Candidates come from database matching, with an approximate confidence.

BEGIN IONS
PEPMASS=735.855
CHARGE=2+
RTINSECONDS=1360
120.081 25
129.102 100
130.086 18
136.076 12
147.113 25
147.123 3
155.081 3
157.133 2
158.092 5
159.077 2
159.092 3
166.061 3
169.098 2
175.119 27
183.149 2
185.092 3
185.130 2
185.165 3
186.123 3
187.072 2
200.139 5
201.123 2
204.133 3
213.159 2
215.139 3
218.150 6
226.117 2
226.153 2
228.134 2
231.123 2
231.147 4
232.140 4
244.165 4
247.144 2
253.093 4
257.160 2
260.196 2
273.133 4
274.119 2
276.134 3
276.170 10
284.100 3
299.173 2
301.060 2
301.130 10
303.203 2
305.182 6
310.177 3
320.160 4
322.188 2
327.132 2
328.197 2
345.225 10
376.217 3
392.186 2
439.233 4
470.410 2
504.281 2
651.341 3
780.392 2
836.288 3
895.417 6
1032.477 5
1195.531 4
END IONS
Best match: FKYHDEFQASAK
Certainty: 0.99
PTMs: none
Calculated monoisotopic mass: 1469.6939 Da
Backbone bonds with an ion: 10 of 11
Source protein: Cytochrome C554 (AAW31_01275, A0A0F7KC72)
Precursor neutral mass: 1469.695 Da
Residues whose order the peaks leave open: F1-K2
Marked peaks: immonium F 120.08, y(1)-H2O+ 129.10, y(1)-NH3+ 130.09, immonium Y 136.08, y(1)+ 147.11, y(2)-H2O+ 200.14, y(2)-NH3+ 201.12, y(2)+ 218.15, b(2)+ 276.17, y(3)+ 305.18, y(4)+ 376.22, b(3)+ 439.23, y(5)+ 504.28, y(6)+ 651.34, y(7)+ 780.39, y(8)+ 895.42, y(9)+ 1032.48, y(10)+ 1195.53

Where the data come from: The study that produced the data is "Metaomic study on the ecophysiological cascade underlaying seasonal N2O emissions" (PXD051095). Recorded for this sample: organism: wastewater treatment plant microbial community; extract: total protein, tryptic peptides. Digested with trypsin. These are HCD spectra acquired on Q Exactive Plus.